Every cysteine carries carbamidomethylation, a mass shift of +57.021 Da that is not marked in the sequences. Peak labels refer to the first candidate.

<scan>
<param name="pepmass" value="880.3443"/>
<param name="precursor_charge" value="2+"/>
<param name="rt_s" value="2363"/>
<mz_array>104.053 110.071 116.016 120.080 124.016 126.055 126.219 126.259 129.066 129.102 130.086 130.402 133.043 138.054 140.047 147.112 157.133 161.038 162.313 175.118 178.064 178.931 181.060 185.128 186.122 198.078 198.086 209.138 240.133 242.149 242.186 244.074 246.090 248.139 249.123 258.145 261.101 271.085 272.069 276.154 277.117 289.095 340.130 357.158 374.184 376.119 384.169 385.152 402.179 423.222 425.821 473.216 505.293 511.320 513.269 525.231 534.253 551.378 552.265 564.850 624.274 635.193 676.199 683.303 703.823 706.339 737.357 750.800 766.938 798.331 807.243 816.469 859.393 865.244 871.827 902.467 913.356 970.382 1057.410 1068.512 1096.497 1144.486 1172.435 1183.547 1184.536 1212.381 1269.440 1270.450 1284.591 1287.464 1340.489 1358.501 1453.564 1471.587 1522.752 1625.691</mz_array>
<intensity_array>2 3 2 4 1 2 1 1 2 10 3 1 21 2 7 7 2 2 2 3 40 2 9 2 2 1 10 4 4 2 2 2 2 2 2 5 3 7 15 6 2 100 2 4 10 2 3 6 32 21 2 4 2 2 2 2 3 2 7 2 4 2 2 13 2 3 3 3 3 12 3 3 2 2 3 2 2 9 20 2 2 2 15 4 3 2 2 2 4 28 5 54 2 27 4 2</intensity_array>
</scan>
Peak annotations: {"147.11": "y1+", "276.15": "y2+", "423.22": "y3+", "552.27": "y4+", "683.30": "y5+", "798.33": "y6+", "913.36": "y7+", "970.38": "y8+", "1057.41": "y9+", "1172.44": "y10+", "1287.46": "y11+", "1358.50": "y12+", "1471.59": "y13+", "289.10": "b2+", "402.18": "b3+", "473.22": "b4+", "129.10": "y1-H2O+", "130.09": "y1-NH3+", "258.15": "y2-H2O+", "534.25": "y4-H2O+", "1340.49": "y12-H2O+", "1453.56": "y13-H2O+", "271.09": "b2-H2O+", "272.07": "b2-NH3+", "384.17": "b3-H2O+", "385.15": "b3-NH3+", "133.04": "a1+", "261.10": "a2+", "374.18": "a3+", "871.83": "p-NH3++", "157.13": "int. IA-CO", "185.13": "int. IA", "242.15": "int. QI", "249.12": "int. EF-CO", "277.12": "int. EF", "376.12": "int. DME", "104.05": "immonium M", "120.08": "immonium F"}
Likeliest peptide: CQIADDSGDDMEFEK - high
Elemental formula: C70H106N18O31S2 | Calculated monoisotopic mass: 1758.6713 Da | Mass error: +1.6 ppm | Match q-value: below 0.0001 | Residues whose order the peaks leave open: C1-Q2

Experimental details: Sampled organism(s): Actinia fragacea. Experimental condition: material: nematocysts; extract: SDT buffer protein extract, trypsin digest. Digestion enzyme: trypsin. The experiment used Q Exactive HF as its mass spectrometer.